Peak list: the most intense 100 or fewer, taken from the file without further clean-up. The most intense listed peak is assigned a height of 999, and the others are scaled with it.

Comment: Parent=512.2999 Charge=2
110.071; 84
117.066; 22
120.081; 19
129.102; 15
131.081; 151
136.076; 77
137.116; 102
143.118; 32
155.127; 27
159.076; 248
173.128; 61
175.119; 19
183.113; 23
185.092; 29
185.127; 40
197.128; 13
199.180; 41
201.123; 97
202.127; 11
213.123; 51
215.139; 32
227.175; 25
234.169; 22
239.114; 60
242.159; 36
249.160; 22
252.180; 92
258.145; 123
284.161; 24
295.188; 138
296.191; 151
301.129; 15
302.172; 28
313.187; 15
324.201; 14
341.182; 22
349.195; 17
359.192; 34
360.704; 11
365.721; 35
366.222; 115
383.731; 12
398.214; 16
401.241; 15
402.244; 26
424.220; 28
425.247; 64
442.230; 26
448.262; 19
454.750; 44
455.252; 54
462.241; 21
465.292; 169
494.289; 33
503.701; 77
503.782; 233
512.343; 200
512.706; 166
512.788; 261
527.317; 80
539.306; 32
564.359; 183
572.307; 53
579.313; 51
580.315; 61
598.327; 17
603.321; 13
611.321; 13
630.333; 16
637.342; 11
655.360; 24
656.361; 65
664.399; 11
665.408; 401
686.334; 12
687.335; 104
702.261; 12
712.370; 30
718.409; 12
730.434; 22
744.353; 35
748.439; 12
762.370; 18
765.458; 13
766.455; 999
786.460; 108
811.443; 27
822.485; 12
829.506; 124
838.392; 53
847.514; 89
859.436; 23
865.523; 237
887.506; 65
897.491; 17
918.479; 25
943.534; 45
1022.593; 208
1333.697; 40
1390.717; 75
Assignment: SAVTTVVNPK(+8)
Estimated confidence: 0.99
Modifications: a heavy SILAC label on K10
Calculated mass: 1022.5852 Da
Error: +0.1 ppm
From protein: Integrin beta-1 (ITGB1, P05556)
Observed mass: 1022.585 Da
Stretches of unproven order: S1-A2
Matched peaks: 766.455 y7, 665.408 y6, 159.076 b2, 865.523 y8, 503.782 p-NH3++, 564.359 y5, 465.292 y4, 131.081 a2, 258.145 b3, 366.222 y3, 137.116 y1-H2O, 201.123 internal-VT, 252.180 y2, 847.514 y8-H2O, 173.128 internal-VT-CO, 359.192 b4, 302.172 internal-VTT, 155.127 y1, 442.230 b5-H2O, 284.161 internal-VTT-H2O, 183.113 internal-VT-H2O, 234.169 y2-H2O, 341.182 b4-H2O, 448.262 y4-NH3, 349.195 y3-NH3, 313.187 internal-VVN, 401.241 internal-VTTV, 324.201 y6-H2O++, 383.731 y7++, 748.439 y7-H2O, 202.127 internal-VT isotope

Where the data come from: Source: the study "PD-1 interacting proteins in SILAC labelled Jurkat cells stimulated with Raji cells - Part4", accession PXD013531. The sample analysed here came from Homo sapiens. Experimental condition: strain: Jurkat T cells with heavy-labelled Raji B cells; material: PD-1-OST affinity-purified complexes from cell lysate; extract: Strep-Tactin affinity purification. Protein digestion was performed with trypsin. Measured on Orbitrap Fusion Lumos. The software merged each recognised isotope cluster into one peak at charge 1.